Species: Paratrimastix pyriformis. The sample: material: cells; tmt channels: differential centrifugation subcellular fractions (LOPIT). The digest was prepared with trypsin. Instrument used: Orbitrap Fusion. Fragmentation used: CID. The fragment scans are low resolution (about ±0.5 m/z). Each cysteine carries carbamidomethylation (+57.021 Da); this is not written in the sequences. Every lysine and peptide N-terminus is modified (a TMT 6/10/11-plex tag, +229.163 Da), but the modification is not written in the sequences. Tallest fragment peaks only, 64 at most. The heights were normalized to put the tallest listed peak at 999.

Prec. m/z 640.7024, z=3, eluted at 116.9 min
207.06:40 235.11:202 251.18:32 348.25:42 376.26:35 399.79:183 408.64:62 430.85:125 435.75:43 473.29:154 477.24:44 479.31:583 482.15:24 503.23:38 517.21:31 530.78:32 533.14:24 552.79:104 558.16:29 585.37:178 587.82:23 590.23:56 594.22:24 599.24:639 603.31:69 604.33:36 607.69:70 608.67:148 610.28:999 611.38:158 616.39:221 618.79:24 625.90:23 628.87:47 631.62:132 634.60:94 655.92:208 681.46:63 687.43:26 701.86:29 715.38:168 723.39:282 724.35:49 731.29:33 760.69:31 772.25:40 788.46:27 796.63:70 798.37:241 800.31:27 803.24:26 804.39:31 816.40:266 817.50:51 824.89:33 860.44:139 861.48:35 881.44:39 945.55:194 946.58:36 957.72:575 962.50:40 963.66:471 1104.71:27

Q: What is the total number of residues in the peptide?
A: Residue count: 16.

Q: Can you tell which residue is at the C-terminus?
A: The residue is arginine (R).

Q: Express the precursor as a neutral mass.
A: The neutral mass is 1919.085 Da, from (m/z − 1.00728) × 3.

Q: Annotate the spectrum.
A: 610.28 -> y6 | 723.39 -> y7 | 860.44 -> y8 | 430.85 -> y8 2+ | 479.31 -> y9 2+ | 1104.71 -> y10 | 552.79 -> y10 2+ | 603.31 -> y11 2+ | 503.23 -> b3 | 616.39 -> b4 | 715.38 -> b5 | 816.40 -> b6 | 963.66 -> b7 | 530.78 -> b8 2+ | 599.24 -> b9 2+ | 655.92 -> b10 2+ | 796.63 -> b13 2+ | 824.89 -> b14 2+ | 798.37 -> b6-H2O | 945.55 -> b7-H2O | 634.60 -> parent-H2O 3+ | 611.38 -> y6 M+1 | 724.35 -> y7 M+1 | 817.50 -> b6 M+1 | 861.48 -> y8 M+1 | 946.58 -> b7-H2O M+1

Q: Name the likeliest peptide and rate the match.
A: DGTLVTFPHLPLAGPR (0.99)

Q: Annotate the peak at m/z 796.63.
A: m/z 796.63 is due to b13 2+, that is, the first 13 residues (DGTLVTFPHLPLA), charge 2+.

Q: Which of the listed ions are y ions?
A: y6, y7, y8, y9, y10 and y11.

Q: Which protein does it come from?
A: C2 domain-containing protein (PAPYR_10211, A0ABQ8UBG2), residues 109 to 124.